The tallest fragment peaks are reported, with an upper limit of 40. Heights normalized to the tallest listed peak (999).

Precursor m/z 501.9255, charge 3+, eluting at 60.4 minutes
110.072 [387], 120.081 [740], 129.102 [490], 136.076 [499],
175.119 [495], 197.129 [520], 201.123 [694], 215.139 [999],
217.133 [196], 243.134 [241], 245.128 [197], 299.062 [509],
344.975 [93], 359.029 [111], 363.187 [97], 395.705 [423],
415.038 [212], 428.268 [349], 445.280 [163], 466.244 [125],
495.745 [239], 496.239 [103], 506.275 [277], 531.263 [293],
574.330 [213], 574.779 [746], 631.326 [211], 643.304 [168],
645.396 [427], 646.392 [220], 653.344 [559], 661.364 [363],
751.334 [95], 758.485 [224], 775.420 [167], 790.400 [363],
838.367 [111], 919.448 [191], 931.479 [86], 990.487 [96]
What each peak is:
m/z 175.119: y1 +R
m/z 506.275: y4 +SMI
m/z 653.344: y5 +F
m/z 790.400: y6 +H
m/z 395.705: y6++
m/z 919.448: y7 +E
m/z 990.487: y8 +A
m/z 495.745: y8++
m/z 531.263: y9++ +A
m/z 574.779: y10++ +S
m/z 631.326: y11++ +I
m/z 243.134: b2 +EI
m/z 245.128: y4-NH3++
m/z 215.139: a2
m/z 201.123: int(IS)
m/z 110.072: imm H
m/z 120.081: imm F
Hits: {"EIISAAEHFSMIR": "moderate", "EILSAAEHFSMIR": "very weak"}
Leucine and isoleucine cannot be told apart here.
Measured neutral mass: 1502.755 Da

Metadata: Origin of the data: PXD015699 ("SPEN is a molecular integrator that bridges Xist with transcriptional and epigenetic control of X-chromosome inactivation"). The sample under study is from Mus musculus. Experimental condition: material: nuclear extract; extract: GFP-trap immunoprecipitate. Protein digestion was performed with trypsin. Fragment spectra were generated by HCD and measured on Q Exactive HF-X.